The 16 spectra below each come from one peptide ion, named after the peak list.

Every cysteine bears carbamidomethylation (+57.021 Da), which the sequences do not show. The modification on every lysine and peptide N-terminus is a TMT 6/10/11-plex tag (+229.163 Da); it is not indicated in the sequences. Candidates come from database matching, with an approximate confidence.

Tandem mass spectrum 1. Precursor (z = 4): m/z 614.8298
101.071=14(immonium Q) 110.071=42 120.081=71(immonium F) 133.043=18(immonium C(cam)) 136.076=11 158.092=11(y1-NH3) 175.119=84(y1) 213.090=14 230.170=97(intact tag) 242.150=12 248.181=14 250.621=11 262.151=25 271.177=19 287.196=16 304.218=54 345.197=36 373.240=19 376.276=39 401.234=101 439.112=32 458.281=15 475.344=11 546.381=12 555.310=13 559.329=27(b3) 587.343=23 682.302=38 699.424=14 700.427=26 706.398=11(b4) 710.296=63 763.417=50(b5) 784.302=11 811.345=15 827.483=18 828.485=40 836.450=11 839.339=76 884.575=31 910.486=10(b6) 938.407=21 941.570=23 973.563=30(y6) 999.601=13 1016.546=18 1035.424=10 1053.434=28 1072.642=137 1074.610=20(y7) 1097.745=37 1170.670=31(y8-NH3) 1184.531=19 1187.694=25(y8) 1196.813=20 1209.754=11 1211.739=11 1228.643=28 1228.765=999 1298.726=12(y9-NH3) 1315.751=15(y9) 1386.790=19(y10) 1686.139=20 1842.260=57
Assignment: LTDFGFCAQITPEQSKR
Probability: 0.90
Precursor mass error: -1.4 ppm | Share of listed intensity explained: 19% | Order not shown by the fragments: L1-D3, P12-K16

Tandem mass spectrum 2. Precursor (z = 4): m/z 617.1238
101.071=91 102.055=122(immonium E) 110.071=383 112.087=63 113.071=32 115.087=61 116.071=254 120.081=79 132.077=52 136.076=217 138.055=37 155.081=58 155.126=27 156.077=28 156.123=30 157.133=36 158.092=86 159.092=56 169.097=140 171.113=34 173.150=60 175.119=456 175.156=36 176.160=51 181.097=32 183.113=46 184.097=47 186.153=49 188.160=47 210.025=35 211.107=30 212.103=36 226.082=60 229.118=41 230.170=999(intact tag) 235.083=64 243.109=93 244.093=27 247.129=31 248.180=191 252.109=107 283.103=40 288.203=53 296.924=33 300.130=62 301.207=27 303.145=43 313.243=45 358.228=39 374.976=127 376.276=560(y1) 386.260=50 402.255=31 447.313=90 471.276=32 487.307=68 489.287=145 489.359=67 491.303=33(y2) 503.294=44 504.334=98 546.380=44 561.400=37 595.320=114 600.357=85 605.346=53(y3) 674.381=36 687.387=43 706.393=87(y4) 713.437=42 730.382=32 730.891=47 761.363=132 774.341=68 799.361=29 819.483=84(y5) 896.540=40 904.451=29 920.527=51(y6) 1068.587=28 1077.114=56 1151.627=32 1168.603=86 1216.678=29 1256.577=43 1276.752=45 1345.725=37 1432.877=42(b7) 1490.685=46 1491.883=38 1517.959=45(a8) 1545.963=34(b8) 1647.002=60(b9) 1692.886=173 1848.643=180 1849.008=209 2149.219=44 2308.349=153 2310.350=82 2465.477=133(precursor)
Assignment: STGKENKITITNDK
Probability: 0.90
Precursor mass error: -0.5 ppm | Share of listed intensity explained: 26% | Order not shown by the fragments: S1-K7

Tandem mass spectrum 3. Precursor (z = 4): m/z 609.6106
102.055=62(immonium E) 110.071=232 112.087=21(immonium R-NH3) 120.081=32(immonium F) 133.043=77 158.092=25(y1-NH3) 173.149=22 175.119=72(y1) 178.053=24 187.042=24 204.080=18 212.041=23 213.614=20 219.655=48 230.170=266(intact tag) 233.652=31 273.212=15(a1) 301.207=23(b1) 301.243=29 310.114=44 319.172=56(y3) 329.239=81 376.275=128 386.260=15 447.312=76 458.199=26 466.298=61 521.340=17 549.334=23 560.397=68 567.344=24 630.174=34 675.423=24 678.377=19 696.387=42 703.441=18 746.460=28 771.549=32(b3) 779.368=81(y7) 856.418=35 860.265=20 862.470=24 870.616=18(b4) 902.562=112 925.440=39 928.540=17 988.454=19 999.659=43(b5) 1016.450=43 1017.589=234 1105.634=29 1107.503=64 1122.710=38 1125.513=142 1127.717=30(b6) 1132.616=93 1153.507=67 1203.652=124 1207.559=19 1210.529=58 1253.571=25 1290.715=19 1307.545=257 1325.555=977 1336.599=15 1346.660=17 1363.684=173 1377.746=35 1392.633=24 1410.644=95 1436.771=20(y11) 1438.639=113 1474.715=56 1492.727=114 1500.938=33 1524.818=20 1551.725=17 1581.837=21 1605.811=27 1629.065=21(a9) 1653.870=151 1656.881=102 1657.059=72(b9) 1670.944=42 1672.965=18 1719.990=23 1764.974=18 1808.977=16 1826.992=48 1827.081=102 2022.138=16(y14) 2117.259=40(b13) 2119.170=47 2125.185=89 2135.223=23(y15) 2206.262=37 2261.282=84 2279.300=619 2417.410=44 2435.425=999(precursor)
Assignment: AIKVEQATKPSFESGR
Probability: 0.90
Precursor mass error: -0.8 ppm | Share of listed intensity explained: 25% | Order not shown by the fragments: A7-K9, P10-E13, S14-G15

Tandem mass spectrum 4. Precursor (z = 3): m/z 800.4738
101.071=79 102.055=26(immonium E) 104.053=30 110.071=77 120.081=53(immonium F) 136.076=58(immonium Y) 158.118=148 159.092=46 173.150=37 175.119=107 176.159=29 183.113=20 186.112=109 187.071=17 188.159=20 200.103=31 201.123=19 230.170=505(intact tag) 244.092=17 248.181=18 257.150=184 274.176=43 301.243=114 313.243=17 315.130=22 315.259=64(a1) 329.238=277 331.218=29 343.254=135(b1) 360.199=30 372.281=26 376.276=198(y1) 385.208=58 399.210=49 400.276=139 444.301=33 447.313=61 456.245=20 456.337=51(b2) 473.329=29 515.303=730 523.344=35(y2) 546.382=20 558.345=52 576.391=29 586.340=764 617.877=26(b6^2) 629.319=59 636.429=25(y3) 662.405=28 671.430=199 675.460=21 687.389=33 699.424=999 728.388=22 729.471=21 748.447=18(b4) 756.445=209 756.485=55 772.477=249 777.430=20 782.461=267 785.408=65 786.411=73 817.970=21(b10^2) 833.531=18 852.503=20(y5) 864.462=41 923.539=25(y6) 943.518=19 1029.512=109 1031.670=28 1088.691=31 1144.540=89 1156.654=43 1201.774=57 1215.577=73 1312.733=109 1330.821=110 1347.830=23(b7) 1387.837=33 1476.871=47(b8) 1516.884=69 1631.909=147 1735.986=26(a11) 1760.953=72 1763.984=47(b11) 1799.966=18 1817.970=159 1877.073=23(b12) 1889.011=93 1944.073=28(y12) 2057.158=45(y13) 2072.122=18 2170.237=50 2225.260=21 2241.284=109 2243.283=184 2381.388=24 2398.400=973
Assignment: LIYEEKLEASELFK
Probability: 0.90
Precursor mass error: +1.2 ppm | Share of listed intensity explained: 15% | Order not shown by the fragments: Y3-E4, E5-K6

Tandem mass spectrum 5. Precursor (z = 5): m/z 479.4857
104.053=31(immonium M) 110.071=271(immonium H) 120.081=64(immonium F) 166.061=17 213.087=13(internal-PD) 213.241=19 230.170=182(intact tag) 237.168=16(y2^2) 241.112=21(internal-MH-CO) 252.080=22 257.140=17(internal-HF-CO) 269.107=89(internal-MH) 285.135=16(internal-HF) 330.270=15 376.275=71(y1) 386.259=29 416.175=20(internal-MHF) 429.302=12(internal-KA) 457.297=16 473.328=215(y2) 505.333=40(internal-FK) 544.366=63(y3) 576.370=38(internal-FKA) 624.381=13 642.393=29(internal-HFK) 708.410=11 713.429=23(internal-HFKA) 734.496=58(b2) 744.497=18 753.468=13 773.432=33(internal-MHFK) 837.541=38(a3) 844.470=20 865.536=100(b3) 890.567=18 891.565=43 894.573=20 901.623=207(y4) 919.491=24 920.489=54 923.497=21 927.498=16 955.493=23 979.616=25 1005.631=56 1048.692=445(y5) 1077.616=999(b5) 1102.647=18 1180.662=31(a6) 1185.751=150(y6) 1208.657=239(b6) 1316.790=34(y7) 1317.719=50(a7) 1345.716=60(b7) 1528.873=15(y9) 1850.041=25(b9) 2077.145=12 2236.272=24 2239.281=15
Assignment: FKMPDMHFKAPK
Probability: 0.99
Precursor mass error: -0.6 ppm | Share of listed intensity explained: 87% | Order not shown by the fragments: F1-K2, P4-D5

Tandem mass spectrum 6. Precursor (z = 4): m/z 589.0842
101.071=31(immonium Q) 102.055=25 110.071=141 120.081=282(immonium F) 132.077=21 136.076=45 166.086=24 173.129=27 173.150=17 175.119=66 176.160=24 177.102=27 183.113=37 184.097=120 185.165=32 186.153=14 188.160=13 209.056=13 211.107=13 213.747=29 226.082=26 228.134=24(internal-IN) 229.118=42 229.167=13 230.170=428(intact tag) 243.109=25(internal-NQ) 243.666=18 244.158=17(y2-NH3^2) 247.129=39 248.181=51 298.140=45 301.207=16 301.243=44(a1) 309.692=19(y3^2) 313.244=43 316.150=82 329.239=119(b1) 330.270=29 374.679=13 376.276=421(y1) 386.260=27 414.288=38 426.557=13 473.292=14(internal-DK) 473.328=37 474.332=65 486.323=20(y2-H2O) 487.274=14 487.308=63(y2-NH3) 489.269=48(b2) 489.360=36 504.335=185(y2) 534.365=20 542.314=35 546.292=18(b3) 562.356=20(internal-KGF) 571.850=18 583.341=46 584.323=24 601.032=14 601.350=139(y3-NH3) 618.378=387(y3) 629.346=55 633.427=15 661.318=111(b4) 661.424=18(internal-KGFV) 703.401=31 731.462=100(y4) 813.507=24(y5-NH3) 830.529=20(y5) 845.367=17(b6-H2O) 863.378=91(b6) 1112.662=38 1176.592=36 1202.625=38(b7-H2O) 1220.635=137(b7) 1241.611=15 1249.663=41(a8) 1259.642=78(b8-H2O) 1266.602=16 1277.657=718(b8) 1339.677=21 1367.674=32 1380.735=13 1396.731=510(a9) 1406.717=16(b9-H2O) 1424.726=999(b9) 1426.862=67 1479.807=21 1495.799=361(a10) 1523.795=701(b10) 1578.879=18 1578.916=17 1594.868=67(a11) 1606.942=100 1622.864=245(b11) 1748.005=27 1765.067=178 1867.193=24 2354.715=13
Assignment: VCGDSDKGFVVINQK
Probability: 0.99
Precursor mass error: -0.1 ppm | Share of listed intensity explained: 75% | Order not shown by the fragments: S5-D6

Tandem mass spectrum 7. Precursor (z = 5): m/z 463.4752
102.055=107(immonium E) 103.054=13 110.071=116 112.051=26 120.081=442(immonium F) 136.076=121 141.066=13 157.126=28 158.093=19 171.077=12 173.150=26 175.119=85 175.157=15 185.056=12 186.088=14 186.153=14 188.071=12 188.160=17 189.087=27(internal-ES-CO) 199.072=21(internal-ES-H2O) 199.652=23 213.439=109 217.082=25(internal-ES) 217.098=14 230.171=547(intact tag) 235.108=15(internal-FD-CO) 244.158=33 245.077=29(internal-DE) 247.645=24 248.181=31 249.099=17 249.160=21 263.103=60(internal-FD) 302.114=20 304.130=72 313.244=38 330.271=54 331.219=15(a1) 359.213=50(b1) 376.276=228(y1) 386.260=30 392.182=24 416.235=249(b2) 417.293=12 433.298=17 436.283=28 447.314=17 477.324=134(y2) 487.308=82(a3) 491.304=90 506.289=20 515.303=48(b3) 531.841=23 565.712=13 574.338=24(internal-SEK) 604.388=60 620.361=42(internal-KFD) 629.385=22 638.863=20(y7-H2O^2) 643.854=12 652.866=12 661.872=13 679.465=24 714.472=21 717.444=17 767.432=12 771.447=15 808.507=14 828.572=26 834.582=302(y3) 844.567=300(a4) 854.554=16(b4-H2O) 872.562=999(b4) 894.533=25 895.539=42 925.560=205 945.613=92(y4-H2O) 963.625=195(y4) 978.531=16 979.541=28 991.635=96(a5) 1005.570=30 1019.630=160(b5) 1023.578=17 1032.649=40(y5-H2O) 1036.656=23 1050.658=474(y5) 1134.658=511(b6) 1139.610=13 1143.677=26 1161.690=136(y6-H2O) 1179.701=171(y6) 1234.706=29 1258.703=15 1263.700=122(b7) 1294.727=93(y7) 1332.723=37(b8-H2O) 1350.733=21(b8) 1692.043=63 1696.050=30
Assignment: EGVKFDESEKTK
Probability: 0.99
Precursor mass error: -0.1 ppm | Share of listed intensity explained: 74% | Order not shown by the fragments: none

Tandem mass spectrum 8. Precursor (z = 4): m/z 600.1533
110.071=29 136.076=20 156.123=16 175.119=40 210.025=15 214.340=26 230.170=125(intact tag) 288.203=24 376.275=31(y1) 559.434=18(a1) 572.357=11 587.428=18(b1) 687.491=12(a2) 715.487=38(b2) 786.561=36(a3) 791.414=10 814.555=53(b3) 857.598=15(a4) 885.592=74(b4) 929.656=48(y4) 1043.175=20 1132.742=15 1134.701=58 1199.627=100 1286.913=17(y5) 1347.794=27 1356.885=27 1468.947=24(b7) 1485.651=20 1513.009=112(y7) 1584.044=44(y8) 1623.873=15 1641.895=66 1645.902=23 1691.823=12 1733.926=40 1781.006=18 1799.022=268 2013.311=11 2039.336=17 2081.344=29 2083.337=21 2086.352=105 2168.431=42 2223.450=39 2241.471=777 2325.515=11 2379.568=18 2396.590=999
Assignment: KQVAPEKPVKK
Probability: 0.90
Precursor mass error: -0.7 ppm | Share of listed intensity explained: 18% | Order not shown by the fragments: P5-E6, P8-K10

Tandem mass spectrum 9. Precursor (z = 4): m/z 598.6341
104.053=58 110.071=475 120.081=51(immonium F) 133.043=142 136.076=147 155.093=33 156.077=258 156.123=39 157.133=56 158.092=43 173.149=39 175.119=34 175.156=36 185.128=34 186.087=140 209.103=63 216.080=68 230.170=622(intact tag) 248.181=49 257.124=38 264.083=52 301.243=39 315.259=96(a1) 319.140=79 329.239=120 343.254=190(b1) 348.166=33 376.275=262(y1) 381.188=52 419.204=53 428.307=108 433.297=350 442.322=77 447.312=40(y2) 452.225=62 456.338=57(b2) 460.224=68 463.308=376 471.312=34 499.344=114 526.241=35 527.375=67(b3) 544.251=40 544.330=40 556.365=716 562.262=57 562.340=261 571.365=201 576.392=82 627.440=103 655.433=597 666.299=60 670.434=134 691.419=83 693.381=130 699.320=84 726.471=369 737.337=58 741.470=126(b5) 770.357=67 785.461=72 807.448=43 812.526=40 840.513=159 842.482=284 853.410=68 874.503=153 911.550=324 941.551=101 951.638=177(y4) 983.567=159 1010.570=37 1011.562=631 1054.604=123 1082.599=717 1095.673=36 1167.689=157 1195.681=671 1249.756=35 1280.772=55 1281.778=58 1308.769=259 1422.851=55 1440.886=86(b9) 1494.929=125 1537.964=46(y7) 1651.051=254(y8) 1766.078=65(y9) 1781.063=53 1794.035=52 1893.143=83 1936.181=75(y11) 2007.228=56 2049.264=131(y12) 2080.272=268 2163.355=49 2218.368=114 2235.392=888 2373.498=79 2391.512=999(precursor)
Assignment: IIAVDINKDKFAK
Probability: 0.90
Precursor mass error: +0.0 ppm | Share of listed intensity explained: 21% | Order not shown by the fragments: N7-D9, K10-F11

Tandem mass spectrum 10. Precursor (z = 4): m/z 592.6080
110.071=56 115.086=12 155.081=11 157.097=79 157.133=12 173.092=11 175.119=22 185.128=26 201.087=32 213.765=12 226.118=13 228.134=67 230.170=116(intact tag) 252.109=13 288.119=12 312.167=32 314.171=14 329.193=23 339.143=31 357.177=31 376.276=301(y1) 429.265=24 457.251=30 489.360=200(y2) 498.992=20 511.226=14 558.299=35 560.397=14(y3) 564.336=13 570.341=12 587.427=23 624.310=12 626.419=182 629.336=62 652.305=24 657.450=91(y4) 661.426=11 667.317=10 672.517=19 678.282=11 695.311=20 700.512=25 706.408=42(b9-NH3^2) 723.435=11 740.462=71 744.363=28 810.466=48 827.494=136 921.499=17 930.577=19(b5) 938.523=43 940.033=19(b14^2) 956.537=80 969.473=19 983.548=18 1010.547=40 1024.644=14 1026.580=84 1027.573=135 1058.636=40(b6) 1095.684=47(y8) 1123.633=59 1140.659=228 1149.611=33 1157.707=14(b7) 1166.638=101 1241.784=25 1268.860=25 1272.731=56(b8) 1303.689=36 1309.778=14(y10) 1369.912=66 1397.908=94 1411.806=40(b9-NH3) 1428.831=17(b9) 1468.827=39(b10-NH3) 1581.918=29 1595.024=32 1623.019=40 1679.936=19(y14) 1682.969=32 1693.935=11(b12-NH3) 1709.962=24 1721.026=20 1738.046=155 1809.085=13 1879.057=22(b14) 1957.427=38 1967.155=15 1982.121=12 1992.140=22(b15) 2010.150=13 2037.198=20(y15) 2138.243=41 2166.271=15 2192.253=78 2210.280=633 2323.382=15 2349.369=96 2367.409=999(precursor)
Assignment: TKGGQQVDRGPQPALK
Probability: 0.99
Precursor mass error: +1.1 ppm | Share of listed intensity explained: 36% | Order not shown by the fragments: G3-Q5, G10-Q12

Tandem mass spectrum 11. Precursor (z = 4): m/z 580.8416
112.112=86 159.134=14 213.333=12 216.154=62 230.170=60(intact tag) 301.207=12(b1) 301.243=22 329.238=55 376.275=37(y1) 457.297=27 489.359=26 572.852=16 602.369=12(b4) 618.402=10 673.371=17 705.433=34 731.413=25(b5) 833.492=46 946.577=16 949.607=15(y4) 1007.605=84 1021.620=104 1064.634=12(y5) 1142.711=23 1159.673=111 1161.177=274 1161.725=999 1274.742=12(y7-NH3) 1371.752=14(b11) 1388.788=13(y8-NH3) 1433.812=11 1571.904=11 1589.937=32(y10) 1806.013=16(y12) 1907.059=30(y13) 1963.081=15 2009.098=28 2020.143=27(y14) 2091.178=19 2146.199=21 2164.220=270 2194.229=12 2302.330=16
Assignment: ALTSELANARDESKK
Probability: 0.90
Precursor mass error: +0.3 ppm | Share of listed intensity explained: 11% | Order not shown by the fragments: L6-R10, E12-K14

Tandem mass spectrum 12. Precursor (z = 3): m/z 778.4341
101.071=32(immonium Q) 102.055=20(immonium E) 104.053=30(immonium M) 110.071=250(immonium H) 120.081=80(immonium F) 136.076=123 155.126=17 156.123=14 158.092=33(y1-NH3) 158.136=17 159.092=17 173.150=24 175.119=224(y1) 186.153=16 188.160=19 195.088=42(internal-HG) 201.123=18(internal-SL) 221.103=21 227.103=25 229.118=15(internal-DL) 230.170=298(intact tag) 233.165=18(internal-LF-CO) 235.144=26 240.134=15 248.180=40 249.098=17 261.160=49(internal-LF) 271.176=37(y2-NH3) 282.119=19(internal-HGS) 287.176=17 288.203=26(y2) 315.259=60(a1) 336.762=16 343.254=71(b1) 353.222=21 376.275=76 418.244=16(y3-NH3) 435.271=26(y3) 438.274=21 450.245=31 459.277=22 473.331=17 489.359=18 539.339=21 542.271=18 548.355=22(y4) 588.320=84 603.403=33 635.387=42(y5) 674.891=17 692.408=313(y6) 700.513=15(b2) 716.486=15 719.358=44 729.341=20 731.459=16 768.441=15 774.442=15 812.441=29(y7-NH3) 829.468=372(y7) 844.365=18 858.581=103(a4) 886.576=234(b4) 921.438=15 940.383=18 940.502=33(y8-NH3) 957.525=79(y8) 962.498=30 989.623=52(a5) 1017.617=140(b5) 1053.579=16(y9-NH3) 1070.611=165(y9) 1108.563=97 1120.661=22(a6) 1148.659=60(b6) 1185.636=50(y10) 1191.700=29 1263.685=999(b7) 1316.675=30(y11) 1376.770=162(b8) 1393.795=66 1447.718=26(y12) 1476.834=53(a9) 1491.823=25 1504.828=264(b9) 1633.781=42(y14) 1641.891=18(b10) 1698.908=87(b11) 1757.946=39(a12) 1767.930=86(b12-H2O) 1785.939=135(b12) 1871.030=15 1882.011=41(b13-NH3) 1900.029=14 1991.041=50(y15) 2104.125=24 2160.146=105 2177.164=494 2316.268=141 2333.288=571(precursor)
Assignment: LKGEMMDLQHGSLFLR
Probability: 0.99
Precursor mass error: +0.1 ppm | Share of listed intensity explained: 74% | Order not shown by the fragments: G3-E4

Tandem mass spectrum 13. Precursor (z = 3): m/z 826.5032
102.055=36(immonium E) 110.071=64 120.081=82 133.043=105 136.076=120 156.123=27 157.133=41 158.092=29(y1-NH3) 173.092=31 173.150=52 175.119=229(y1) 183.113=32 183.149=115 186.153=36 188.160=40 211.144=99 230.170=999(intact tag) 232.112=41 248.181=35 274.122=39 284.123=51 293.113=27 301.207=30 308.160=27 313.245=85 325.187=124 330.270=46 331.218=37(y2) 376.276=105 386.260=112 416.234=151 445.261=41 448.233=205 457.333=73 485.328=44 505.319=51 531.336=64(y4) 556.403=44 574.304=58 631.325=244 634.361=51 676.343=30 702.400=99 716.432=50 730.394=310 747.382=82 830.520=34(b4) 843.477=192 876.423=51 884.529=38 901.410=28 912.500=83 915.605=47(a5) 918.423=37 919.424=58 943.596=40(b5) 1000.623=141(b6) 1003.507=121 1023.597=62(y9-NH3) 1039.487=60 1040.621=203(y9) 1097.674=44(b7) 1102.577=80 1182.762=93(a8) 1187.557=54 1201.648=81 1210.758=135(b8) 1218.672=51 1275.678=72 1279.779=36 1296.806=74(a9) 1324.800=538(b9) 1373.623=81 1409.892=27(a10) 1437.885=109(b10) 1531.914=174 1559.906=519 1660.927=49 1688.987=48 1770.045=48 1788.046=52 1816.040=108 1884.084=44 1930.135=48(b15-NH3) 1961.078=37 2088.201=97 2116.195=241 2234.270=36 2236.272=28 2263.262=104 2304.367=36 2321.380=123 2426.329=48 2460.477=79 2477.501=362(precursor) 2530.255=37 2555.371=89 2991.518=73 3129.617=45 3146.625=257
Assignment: KEGGLGPLNIPLLADVTRR
Probability: 0.99
Precursor mass error: -0.7 ppm | Share of listed intensity explained: 34% | Order not shown by the fragments: K1-G4, P11-D15, V16-T17

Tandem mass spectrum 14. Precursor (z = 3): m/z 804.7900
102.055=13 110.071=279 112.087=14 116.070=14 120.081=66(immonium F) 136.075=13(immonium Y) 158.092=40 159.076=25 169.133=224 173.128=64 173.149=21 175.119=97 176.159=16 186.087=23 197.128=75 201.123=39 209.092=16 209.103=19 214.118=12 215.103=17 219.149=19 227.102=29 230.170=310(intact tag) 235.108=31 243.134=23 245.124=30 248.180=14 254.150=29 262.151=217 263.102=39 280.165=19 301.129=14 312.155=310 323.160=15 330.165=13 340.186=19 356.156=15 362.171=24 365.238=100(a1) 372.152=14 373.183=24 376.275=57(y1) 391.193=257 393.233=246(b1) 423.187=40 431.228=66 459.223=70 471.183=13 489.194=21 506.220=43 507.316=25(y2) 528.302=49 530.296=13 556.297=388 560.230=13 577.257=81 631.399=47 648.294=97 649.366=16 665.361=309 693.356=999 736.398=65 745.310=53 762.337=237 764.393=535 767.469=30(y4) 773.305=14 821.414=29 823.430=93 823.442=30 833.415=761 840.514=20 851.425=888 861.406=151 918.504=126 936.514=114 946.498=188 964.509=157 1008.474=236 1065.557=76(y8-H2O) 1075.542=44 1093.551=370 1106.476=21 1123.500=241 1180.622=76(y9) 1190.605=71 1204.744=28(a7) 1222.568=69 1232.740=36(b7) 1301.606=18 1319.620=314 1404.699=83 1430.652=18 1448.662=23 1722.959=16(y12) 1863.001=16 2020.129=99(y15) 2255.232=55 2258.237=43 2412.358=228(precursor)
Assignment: YPSLGQKPGGSDFLMK
Probability: 0.90
Precursor mass error: -0.4 ppm | Share of listed intensity explained: 13% | Order not shown by the fragments: P2-L4, G5-K7, P8-D12, F13-L14

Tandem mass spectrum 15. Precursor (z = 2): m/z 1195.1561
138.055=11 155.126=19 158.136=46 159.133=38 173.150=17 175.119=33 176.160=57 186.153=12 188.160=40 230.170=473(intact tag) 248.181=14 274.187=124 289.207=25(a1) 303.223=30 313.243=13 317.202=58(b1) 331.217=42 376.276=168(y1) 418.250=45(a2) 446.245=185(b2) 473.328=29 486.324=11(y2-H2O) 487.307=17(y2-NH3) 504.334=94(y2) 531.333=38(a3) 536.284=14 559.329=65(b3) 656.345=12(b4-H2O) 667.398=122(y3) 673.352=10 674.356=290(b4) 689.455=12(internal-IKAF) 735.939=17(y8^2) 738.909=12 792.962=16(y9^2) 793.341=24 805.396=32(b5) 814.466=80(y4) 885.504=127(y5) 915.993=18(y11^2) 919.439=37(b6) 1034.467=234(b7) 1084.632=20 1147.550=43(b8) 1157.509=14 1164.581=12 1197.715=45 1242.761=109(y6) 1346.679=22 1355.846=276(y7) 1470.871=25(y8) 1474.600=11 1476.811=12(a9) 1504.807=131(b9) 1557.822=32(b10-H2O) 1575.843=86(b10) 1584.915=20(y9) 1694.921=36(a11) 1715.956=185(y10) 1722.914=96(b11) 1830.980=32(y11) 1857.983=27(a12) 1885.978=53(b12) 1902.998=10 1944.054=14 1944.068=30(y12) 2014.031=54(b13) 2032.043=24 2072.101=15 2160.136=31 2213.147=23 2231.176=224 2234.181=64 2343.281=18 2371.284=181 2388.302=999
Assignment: SEIDMNDIKAFYQK
Probability: 0.99
Precursor mass error: +0.4 ppm | Share of listed intensity explained: 60% | Order not shown by the fragments: none

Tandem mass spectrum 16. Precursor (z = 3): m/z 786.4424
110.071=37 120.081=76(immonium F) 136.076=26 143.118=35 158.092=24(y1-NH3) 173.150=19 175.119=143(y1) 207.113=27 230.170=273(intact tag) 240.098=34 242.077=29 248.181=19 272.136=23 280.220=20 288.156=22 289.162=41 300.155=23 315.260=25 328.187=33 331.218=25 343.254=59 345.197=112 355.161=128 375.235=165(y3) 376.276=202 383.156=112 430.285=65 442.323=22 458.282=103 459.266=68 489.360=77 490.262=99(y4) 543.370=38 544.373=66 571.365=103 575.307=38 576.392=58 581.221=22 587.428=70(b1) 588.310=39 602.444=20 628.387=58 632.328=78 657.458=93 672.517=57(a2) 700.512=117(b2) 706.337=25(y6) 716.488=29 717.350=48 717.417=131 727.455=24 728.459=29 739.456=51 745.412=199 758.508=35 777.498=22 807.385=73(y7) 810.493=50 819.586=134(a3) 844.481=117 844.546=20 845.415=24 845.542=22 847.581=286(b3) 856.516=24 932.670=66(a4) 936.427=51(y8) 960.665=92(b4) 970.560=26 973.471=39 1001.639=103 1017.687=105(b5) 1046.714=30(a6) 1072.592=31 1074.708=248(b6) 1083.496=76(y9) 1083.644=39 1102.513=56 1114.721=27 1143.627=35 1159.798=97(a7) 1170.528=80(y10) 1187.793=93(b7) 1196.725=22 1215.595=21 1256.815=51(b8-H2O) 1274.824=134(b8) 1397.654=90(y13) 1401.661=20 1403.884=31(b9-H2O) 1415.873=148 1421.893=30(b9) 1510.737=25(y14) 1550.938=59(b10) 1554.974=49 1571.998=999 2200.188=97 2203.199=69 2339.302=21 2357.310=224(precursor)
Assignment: KLFIGGLSFETTDDSLR
Probability: 0.99
Precursor mass error: +0.4 ppm | Share of listed intensity explained: 40% | Order not shown by the fragments: T12-D13, S15-L16

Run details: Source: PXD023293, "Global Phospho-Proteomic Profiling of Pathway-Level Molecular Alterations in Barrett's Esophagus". organism=Homo sapiens. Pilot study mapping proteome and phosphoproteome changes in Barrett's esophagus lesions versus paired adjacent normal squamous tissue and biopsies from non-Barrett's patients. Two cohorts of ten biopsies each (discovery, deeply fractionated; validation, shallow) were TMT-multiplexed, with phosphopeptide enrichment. Digested with trypsin. MS used: Q Exactive HF-X. Fragment peaks have been charge-reduced to 1+ wherever their charge could be determined.